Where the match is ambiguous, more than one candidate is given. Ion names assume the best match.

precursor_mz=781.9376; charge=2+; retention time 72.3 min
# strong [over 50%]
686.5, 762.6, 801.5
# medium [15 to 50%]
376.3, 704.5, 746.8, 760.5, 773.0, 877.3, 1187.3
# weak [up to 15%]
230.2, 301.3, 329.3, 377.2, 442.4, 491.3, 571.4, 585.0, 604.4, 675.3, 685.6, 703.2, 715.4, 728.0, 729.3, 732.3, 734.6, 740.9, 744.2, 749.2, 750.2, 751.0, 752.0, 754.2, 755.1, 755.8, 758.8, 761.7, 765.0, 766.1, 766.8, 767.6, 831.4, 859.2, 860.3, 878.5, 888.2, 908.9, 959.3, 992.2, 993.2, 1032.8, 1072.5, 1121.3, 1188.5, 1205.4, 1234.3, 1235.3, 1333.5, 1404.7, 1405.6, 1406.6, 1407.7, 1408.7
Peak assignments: 301.3 is a1 | 329.3 is b1 | 376.3 is y1 | 377.2 is y1 iso1 | 442.4 is b2 | 491.3 is y2 | 571.4 is b3 | 604.4 is y3 | 675.3 is y4 | 686.5 is b4 | 762.6 is y5 | 773.0 is precursor-H2O++ | 801.5 is b5 | 877.3 is y6 | 878.5 is y6 iso1 | 992.2 is y7 | 993.2 is y7 iso1 | 1072.5 is b8 | 1234.3 is y9 | 1235.3 is y9 iso1
Interpretation: (tmt)-VLEDN(deam)SALDK(tmt) [99%]
Chemical formula: C62[13C]8H117N13[15N]2O24; Calculated mass: 1561.8605 Da; Matched intensity: 61%; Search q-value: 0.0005; Protein: Dipeptidyl peptidase 4 (DPP4, P27487); Taxon: Homo sapiens

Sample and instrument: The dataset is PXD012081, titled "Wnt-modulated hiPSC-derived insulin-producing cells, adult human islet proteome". The biological source of the sample is Homo sapiens. Conditions of this sample: run type: fraction series; material: hiPSC-derived pancreatic endocrine cells and adult pancreatic islets (mixed in TMT pool); extract: basic pH reversed-phase peptide fraction. Protease used: trypsin. MS instrument: Orbitrap Fusion | fragmentation: CID. Fragment masses are of low resolution, good to about 0.5 m/z.